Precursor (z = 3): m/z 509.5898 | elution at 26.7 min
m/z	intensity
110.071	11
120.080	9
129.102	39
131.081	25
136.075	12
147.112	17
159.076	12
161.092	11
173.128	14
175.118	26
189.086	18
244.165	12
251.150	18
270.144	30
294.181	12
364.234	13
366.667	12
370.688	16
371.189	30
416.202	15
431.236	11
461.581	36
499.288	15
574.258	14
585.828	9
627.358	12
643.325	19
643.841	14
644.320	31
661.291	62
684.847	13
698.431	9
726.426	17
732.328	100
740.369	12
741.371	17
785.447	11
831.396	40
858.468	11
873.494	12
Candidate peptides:
1. SASASHQADIK(prop)EAR: 0.30
Precursor neutral mass: 1525.748 Da
Assignments:
- 110.071: immonium H
- 131.081: a(2)
- 159.076: b(2)
- 175.118: y(1)
- 684.847: y(12)^2
- 858.468: y(7)

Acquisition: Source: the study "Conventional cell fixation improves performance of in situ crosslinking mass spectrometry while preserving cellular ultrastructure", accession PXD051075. Organisms in this study: Escherichia coli and Homo sapiens. Peptides were generated by digestion with trypsin. Data were collected with HCD fragmentation on Orbitrap Eclipse.